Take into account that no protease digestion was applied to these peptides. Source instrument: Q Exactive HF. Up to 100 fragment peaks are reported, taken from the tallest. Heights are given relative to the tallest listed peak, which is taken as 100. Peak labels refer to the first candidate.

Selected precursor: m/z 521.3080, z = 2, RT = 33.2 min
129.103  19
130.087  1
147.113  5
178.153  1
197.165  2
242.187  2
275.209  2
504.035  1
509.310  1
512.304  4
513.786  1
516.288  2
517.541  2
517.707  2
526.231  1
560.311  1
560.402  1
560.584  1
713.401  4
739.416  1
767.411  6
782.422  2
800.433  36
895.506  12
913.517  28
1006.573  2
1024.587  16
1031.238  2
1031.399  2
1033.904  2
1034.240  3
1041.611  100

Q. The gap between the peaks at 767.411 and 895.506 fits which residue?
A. Peak-to-peak difference 128.095; matches lysine (K), residue mass 128.095.

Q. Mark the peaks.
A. 147.113 y1 | 275.209 y2 | 509.310 y4 | 713.401 y6 | 800.433 y7 | 913.517 y8 | 242.187 b2 | 767.411 b7 | 895.506 b8 | 129.103 y1-H2O | 130.087 y1-NH3 | 782.422 y7-H2O | 516.288 b5-NH3 | 739.416 a7 | 512.304 p-H2O²⁺ | 1041.611 p

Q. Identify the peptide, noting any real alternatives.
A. KLSGFSFKK
Confidence: 99%

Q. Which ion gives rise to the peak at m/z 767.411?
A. m/z 767.411 is identified as b7, representing the first 7 residues (KLSGFSF), charge 1+.

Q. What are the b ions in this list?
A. b2, b7 and b8.

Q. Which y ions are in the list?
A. y1, y2, y4, y6, y7 and y8.